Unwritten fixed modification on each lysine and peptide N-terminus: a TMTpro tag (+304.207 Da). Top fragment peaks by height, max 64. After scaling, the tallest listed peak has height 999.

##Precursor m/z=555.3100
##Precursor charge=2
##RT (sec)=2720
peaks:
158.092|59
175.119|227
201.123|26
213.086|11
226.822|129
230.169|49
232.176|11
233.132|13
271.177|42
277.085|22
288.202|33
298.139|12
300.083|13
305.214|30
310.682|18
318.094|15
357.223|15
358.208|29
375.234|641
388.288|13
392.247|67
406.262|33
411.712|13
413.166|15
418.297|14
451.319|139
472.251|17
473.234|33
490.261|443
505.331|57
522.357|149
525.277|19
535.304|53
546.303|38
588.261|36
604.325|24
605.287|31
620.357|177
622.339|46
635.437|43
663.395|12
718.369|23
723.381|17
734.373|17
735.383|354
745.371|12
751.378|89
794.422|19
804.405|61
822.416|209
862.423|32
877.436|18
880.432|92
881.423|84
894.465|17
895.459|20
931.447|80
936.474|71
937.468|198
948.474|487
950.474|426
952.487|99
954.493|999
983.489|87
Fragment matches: y1 +R (175.119); y2 +L (288.202); y3 +S (375.234); y4 +D (490.261); y5 +D (605.287); y6 +I (718.369); b1 +S (392.247); b2 +I (505.331); b3 +D (620.357); b4 +D (735.383); b5 +S (822.416); y1-NH3 (158.092); y2-NH3 (271.177); y3-H2O (357.223); y3-NH3 (358.208); y4-H2O (472.251); y4-NH3 (473.234); y5-NH3 (588.261); b5-H2O (804.405); a5 (794.422); precursor-H2O²⁺ (546.303); internal-SL (201.123); internal-DDS-H2O (300.083); internal-DDS (318.094); tag ion (305.214)
Putative peptide: SIDDSLR (0.99)
PTMs: only the fixed ones
Elemental formula: C40[13C]7H81N11[15N]2O17
Theoretical neutral mass: 1108.6049 Da
Cleavages seen: 6 of 6
Measured neutral mass: 1108.605 Da

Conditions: Digestion was done with trypsin. Data were collected on Orbitrap Fusion Lumos.